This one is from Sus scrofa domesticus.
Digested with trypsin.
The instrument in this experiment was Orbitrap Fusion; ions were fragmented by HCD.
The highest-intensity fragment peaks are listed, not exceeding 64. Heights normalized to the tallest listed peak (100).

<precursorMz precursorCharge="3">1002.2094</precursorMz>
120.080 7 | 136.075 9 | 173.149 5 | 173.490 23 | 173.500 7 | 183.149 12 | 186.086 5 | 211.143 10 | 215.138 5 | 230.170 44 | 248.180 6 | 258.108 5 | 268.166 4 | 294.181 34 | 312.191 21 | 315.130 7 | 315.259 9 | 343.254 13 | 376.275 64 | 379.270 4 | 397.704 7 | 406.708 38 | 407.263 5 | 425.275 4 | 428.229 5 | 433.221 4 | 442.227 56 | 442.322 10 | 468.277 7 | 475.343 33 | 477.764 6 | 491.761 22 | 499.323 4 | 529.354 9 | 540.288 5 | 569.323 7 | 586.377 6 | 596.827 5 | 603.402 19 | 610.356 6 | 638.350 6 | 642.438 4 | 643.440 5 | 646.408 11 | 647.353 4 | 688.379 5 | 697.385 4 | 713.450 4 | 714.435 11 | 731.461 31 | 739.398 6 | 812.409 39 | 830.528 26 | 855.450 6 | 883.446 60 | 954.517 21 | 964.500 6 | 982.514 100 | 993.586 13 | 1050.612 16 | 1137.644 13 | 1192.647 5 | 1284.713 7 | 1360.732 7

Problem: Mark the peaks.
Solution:
376.275: y1 +K[TMT6plex]
475.343: y2 +V
603.402: y3 +Q
731.461: y4 +Q
830.528: y5 +V
993.586: y6 +Y
1050.612: y7 +G
1137.644: y8 +S
1284.713: y9 +F
468.277: b2 +[TMT6plex]-TH
569.323: b3 +T
697.385: b4 +Q
812.409: b5 +D
406.708: b5^2+
883.446: b6 +A
442.227: b6^2+
982.514: b7 +V
491.761: b7^2+
540.288: b8^2+ +P
1192.647: b9 +L
596.827: b9^2+
647.353: b10^2+ +T
586.377: y3-NH3
713.450: y4-H2O
714.435: y4-NH3
954.517: y15-H2O^2+
397.704: b5-H2O^2+
433.221: b6-H2O^2+
964.500: b7-H2O
638.350: b10-H2O^2+
855.450: a6
183.149: int. PL-CO
186.086: int. GQ
211.143: int. PL
215.138: int. LT
258.108: int. QE
268.166: int. AVP
294.181: int. PLT-H2O
312.191: int. PLT
315.130: int. QDA
425.275: int. PLTL
610.356: int. PLTLGQ
120.080: Imm-F
136.075: Imm-Y
230.170: intact tag

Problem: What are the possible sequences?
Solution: [TMT6plex]-THTQDAVPLTLGQEFSGYVQQVK[TMT6plex]
Posterior probability: 0.99